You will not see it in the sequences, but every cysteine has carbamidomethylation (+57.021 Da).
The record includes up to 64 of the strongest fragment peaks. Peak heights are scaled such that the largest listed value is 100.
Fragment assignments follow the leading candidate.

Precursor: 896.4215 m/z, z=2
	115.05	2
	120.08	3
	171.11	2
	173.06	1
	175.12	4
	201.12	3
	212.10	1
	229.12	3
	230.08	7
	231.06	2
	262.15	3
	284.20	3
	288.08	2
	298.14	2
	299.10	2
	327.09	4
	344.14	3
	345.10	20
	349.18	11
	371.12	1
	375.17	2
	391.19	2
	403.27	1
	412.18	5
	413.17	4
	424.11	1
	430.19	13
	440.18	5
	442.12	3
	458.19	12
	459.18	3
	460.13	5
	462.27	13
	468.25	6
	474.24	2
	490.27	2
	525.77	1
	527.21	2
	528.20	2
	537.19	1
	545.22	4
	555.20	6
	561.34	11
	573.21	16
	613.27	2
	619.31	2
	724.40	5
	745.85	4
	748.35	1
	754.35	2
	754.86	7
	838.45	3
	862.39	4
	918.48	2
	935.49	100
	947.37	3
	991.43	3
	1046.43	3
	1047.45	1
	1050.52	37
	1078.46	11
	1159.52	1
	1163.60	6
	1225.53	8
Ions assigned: y1 +R (175.12), y2 +S (262.15), y3 +S (349.18), y4 +L (462.27), y5 +V (561.34), y6 +Y (724.40), y7 +N (838.45), y8 +P (935.49), y8++ (468.25), y9 +D (1050.52), y9++ (525.77), y10 +L (1163.60), y14++ (754.35), y14-NH3++ (745.85), internal-GG (115.05), internal-GD (173.06), internal-LS (201.12), internal-PN (212.10), internal-DL (229.12), internal-GGD (230.08), internal-DD (231.06), internal-GDD (288.08), internal-DDL (344.14), internal-GGDD (345.10), internal-PNY (375.17), internal-PNYV (474.24), internal-NYVL (490.27)
Proposed peptides:
* [+43.0058]-LQGGDDLDPNYVLSSR, 0.90
Share of listed intensity explained: 63%
Order not fixed by the main ion series: L1-Q2, G3-D6

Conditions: Biological source: Homo sapiens. The sample: strain: HCC1937; material: cells; extract: HLA class I bound peptides (immunoprecipitation); method: Q Exactive. How were the ions fragmented? By HCD.